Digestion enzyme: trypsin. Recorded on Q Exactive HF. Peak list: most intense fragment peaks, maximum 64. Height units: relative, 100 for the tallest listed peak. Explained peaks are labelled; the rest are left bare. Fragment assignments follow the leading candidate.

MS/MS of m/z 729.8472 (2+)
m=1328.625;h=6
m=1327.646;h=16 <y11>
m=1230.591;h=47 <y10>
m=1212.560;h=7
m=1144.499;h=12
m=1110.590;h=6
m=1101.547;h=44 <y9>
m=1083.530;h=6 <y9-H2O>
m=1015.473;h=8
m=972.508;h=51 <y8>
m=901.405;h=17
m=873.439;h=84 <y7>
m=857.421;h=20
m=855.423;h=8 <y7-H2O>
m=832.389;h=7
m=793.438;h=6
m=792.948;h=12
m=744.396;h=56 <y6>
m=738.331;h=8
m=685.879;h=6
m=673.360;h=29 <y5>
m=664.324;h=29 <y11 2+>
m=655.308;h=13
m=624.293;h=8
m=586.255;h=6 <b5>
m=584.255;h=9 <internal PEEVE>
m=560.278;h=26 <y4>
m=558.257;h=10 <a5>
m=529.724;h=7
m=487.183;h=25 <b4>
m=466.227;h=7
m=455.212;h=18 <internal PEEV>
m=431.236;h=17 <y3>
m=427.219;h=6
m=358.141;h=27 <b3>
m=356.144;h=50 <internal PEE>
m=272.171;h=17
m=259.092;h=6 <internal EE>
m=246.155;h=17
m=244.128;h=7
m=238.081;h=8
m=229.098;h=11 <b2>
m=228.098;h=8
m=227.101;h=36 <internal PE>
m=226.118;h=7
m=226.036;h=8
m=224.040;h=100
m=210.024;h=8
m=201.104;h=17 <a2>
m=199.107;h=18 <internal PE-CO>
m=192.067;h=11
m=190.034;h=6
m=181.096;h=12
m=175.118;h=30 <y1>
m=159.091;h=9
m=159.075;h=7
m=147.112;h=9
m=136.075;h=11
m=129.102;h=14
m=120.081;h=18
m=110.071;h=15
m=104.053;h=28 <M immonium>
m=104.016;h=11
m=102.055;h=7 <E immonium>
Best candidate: MPEEVEALEQQR, probability 0.99
Bonds covered: 10 of 11
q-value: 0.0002
Precursor neutral mass: 1457.680 Da